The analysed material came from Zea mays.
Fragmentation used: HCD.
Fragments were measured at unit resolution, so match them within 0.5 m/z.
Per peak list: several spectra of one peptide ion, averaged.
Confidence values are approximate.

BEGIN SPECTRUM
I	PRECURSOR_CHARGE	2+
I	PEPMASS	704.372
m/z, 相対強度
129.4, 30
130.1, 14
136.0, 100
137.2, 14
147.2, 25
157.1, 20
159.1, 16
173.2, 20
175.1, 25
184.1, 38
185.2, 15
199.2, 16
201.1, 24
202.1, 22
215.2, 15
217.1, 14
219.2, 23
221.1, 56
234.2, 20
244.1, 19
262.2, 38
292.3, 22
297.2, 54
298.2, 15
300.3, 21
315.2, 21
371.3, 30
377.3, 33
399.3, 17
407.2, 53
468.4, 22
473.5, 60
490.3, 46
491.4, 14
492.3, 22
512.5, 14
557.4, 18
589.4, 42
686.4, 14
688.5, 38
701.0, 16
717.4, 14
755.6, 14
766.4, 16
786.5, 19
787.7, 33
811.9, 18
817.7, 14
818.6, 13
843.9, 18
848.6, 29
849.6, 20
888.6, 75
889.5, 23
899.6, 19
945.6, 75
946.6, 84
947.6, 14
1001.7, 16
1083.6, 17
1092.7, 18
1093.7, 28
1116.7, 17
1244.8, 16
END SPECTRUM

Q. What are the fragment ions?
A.
m/z 147.2: y1 +K
m/z 262.2: y2 +D
m/z 377.3: y3 +D
m/z 490.3: y4 +I
m/z 589.4: y5 +V
m/z 688.5: y6 +V
m/z 787.7: y7 +V
m/z 888.6: y8 +T
m/z 1001.7: y9 +I
m/z 1116.7: y10 +D
m/z 1244.8: y12 +GA
m/z 221.1: b2 +YG
m/z 292.3: b3 +A
m/z 407.2: b4 +D
m/z 492.3: a5
m/z 491.4: y4 13C
m/z 889.5: y8 13C

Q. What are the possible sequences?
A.
  YGADITVVVIDDK: near certain

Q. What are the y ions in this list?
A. y1, y2, y3, y4, y5, y6, y7, y8, y9, y10 and y12.

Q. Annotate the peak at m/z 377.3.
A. Assignment for m/z 377.3: y3, i.e. the last 3 residues (DDK), charge 1+.

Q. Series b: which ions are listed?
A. b2, b3 and b4.